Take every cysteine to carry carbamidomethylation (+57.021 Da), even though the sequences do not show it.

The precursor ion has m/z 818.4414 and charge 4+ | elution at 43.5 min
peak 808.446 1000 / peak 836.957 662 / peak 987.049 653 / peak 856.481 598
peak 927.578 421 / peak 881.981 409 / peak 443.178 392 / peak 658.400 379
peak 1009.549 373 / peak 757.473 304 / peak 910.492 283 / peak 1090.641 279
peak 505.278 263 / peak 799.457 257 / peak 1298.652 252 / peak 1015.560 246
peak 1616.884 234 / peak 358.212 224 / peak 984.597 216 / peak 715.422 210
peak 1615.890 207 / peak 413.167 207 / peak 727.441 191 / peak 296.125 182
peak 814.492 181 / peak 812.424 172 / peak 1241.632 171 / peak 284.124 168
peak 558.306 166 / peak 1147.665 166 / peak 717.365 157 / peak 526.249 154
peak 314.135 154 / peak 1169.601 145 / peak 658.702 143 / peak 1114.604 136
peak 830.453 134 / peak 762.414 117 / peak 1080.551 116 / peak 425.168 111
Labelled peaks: none made
Best match: not identified
Precursor neutral mass: 3269.736 Da

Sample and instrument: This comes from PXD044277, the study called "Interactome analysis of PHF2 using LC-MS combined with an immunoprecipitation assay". The sample comes from Homo sapiens. Experimental condition: strain: HepG2; material: cells; genotype: overexpression of Flag/SBP-tagged PHF2; extract: streptavidin affinity pull-down; treatment: bait: Flag/SBP-PHF2. The proteins were cleaved with trypsin. Instrument = Q Exactive; fragmentation = HCD.